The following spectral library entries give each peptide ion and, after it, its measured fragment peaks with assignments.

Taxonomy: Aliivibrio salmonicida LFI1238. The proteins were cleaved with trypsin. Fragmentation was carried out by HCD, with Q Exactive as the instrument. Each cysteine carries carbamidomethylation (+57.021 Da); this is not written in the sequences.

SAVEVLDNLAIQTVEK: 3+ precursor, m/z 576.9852
[120.081,54.39%]
[129.102,31.67%] "y1-H2O"
[130.086,20.28%] "y1-NH3"
[131.082,48.36%] "a2"
[136.076,19.89%]
[147.113,35.01%] "y1"
[157.134,26.83%] "int(LA-CO)"
[159.076,52.29%] "b2"
[173.128,38.06%] "int(TV-CO)"
[185.129,18.07%] "int(LA)"
[201.123,100.00%] "int(TV)"
[205.097,26.66%]
[209.103,25.90%]
[213.123,19.68%]
[229.118,78.91%] "int(VE)"
[230.077,22.42%] "int(DN)"
[234.145,21.95%]
[242.150,19.26%] "int(IQ)"
[258.145,55.57%] "b3"
[262.119,28.17%]
[276.155,28.78%] "y2"
[328.187,25.61%] "int(VEV)"
[343.161,24.45%] "int(LDN)"
[360.104,19.92%]
[369.177,28.00%] "b4-H2O"
[375.224,18.35%] "y3"
[381.213,23.58%]
[387.187,36.43%] "b4"
[471.199,32.28%]
[476.272,46.39%] "y4"
[486.256,32.54%] "b5"
[587.303,28.49%] "y5-NH3"
[590.272,24.74%]
[604.331,49.71%] "y5"
[618.267,54.74%]
[717.414,95.80%] "y6"
[731.351,37.99%]
[772.349,17.83%]
[788.451,98.78%] "y7"
[887.377,41.26%]
How sure: very high

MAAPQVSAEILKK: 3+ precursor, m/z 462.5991
[101.071,14.87%] "immonium Q"
[104.053,43.51%] "immonium M"
[110.072,23.40%]
[115.087,21.81%]
[120.081,96.24%]
[129.102,62.65%] "y1-H2O"
[130.069,10.39%]
[130.086,15.62%] "y1-NH3"
[131.082,8.75%]
[136.076,10.58%]
[141.102,7.67%]
[143.118,8.29%]
[147.113,25.66%] "y1"
[149.045,8.45%]
[159.076,11.40%]
[167.055,13.33%]
[173.128,10.05%]
[175.090,30.20%] "a2"
[175.119,20.94%]
[186.124,8.06%]
[189.087,17.04%]
[199.180,12.67%]
[201.123,8.09%]
[203.085,24.93%] "b2"
[217.082,10.26%]
[226.118,42.41%]
[242.186,8.83%]
[274.122,8.81%] "b3"
[275.207,12.59%] "y2"
[288.119,9.96%] "int(SAE)"
[325.187,9.91%] "int(PQV)"
[341.017,13.12%]
[359.028,100.00%]
[385.256,17.19%]
[402.218,9.29%]
[429.088,32.45%]
[556.837,22.91%] "y10^2"
[707.408,10.80%]
[788.486,16.21%] "y7"
[887.558,10.99%] "y8"
How sure: very high

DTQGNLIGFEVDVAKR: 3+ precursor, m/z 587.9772
[126.055,11.15%]
[129.102,22.11%]
[143.118,24.45%]
[144.065,36.65%]
[147.113,10.09%]
[171.076,10.88%]
[172.072,32.50%] "int(GN)"
[175.119,34.62%] "y1"
[177.102,22.50%] "int(GF-CO)"
[181.097,11.30%]
[189.087,45.02%] "a2"
[199.071,36.11%] "b2-H2O"
[199.180,10.72%]
[200.139,15.70%] "int(AK)"
[205.097,13.82%] "int(GF)"
[208.108,13.99%]
[209.092,11.05%]
[216.098,14.59%]
[217.082,18.49%] "b2"
[228.134,10.27%] "int(NL)"
[233.165,11.59%]
[283.103,29.25%]
[285.155,38.31%] "int(GNL)"
[327.130,10.86%] "b3-H2O"
[334.139,10.41%] "int(GFE)"
[368.192,19.45%]
[374.251,19.06%] "y3"
[396.187,15.62%]
[473.319,38.79%] "y4"
[498.777,9.94%]
[510.777,33.57%] "y9^2"
[522.766,17.86%]
[567.321,22.18%] "y10^2"
[687.414,35.30%] "y6"
[754.408,12.30%]
[754.910,13.07%]
[816.453,29.76%] "y7"
[963.526,15.88%] "y8"
[1020.547,100.00%] "y9"
[1133.630,23.11%] "y10"
How sure: very high

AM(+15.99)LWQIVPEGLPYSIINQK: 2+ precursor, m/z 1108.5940
[159.092,17.32%] "immonium W"
[202.053,14.64%]
[205.064,11.82%]
[219.080,58.40%] "b2"
[233.129,10.13%]
[261.125,10.42%] "int(M(+15.99)L)"
[284.124,13.55%] "int(PEG)"
[297.119,17.11%]
[300.171,16.36%] "int(LW)"
[304.132,9.48%]
[315.129,10.08%]
[315.145,24.73%] "int(WQ)"
[330.145,10.71%] "int(PYS-H2O)"
[332.164,63.53%] "b3"
[348.155,11.17%] "int(PYS)"
[369.213,9.82%]
[389.214,20.89%] "y3"
[397.208,15.75%] "int(PEGL)"
[428.230,26.90%] "int(LWQ)"
[443.229,11.34%]
[461.240,9.71%] "int(LPYS)"
[490.249,13.84%] "a4"
[502.299,19.46%] "y4"
[518.243,21.30%] "b4"
[542.264,10.59%]
[582.302,9.91%] "b5-CH4SO"
[646.302,19.04%] "b5"
[695.388,13.85%] "b6-CH4SO"
[702.414,13.40%] "y6"
[745.369,9.48%]
[759.385,18.52%] "b6"
[794.456,11.91%] "b7-CH4SO"
[858.451,13.81%] "b7"
[945.507,9.89%] "y8-NH3"
[962.530,53.61%] "y8"
[970.525,9.34%]
[1132.637,11.62%] "y10"
[1341.712,13.31%] "y12-NH3"
[1358.732,100.00%] "y12"
[1457.801,23.97%] "y13"
How sure: very high

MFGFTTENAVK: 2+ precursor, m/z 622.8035
[86.097,14.14%]
[104.053,49.78%] "immonium M"
[110.071,4.47%]
[120.081,47.88%] "immonium F"
[129.102,8.95%] "y1-H2O"
[130.065,4.49%]
[130.086,6.05%] "y1-NH3"
[132.081,7.93%]
[136.076,4.19%]
[141.102,9.48%]
[147.113,9.06%] "y1"
[169.097,19.53%]
[175.119,3.38%]
[177.102,10.28%] "int(FG-CO)"
[185.092,3.23%]
[185.165,10.25%]
[205.097,5.12%] "int(FG)"
[206.100,36.47%]
[213.159,3.56%]
[215.139,3.78%]
[246.181,3.63%] "y2"
[251.121,100.00%] "a2"
[268.165,5.71%]
[279.116,18.85%] "b2"
[304.161,3.76%]
[317.218,3.50%] "y3"
[336.137,18.18%] "b3"
[431.261,6.51%] "y4"
[455.211,2.83%]
[516.263,8.86%]
[517.225,3.46%]
[560.303,2.96%] "y5"
[661.351,7.47%] "y6"
[700.362,4.07%]
[762.398,13.13%] "y7"
[764.357,4.48%]
[799.429,2.71%]
[863.426,3.85%]
[909.469,3.49%] "y8"
[966.488,14.79%] "y9"
How sure: very high

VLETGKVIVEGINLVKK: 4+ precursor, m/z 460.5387
[129.102,80.08%] "y1-H2O"
[130.086,17.15%] "y1-NH3"
[136.076,11.33%]
[143.118,12.82%]
[147.113,32.47%] "y1"
[173.128,11.12%]
[175.119,12.45%]
[185.165,100.00%] "a2"
[186.124,20.34%] "int(GK)"
[187.071,10.52%] "int(EG)"
[200.139,11.54%] "int(IN-CO)"
[201.123,42.70%] "int(VE-CO)"
[204.134,30.66%]
[213.087,13.81%]
[213.160,34.69%] "b2"
[215.139,29.88%] "int(LE-CO)"
[228.134,14.97%] "int(IN)"
[228.171,9.22%] "int(KV)"
[229.118,13.28%] "int(VE)"
[243.134,16.27%] "int(LE)"
[251.150,30.79%]
[275.208,28.05%] "y2"
[285.156,8.84%] "int(GIN)"
[303.200,10.58%]
[374.276,13.67%] "y3"
[441.198,27.56%]
[450.271,18.32%]
[487.360,10.71%] "y4"
[497.272,19.32%]
[499.325,9.05%]
[537.321,10.35%]
[561.304,9.52%]
[601.403,35.13%] "y5"
[610.356,23.11%] "b6-H2O"
[628.365,12.35%] "b6"
[691.342,15.38%]
[727.434,10.54%] "b7"
[771.508,28.71%] "y7"
[900.550,25.95%] "y8"
[999.619,14.61%] "y9"
How sure: very high